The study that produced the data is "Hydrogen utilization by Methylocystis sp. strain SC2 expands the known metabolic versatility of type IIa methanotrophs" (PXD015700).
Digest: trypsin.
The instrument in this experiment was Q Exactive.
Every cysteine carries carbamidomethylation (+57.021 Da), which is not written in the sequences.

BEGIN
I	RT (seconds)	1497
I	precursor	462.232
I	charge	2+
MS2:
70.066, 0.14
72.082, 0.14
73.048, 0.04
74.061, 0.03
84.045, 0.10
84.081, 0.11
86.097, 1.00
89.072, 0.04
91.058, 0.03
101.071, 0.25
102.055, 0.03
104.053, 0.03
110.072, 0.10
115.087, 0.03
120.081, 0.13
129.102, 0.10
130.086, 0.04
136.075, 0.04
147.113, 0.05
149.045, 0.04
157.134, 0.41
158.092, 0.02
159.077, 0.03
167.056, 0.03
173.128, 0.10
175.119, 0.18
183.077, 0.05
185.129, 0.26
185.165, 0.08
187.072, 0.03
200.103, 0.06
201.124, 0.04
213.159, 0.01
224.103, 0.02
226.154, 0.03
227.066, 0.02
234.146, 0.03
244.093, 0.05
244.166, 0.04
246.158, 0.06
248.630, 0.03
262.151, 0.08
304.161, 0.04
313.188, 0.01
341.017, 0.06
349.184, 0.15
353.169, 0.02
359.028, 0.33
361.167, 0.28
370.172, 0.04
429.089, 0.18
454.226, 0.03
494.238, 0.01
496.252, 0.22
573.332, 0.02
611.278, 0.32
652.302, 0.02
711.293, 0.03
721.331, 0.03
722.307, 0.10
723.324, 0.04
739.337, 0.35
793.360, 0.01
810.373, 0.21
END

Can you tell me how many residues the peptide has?
8 residues long.

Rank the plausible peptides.
- LAQDFSSR (99%)

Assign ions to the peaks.
86.097 → Imm-L/I
157.134 → a2
739.337 → y6
611.278 → y5
361.167 → y6-H2O²⁺
185.129 → b2
101.071 → Imm-Q
496.252 → y4
810.373 → y7
175.119 → y1
349.184 → y3
120.081 → Imm-F
722.307 → y6-NH3
84.045 → Imm-Q-NH3
262.151 → y2
200.103 → int AQ
244.093 → int QD
370.172 → y6²⁺
248.630 → y4²⁺
721.331 → y6-H2O
158.092 → y1-NH3
313.188 → b3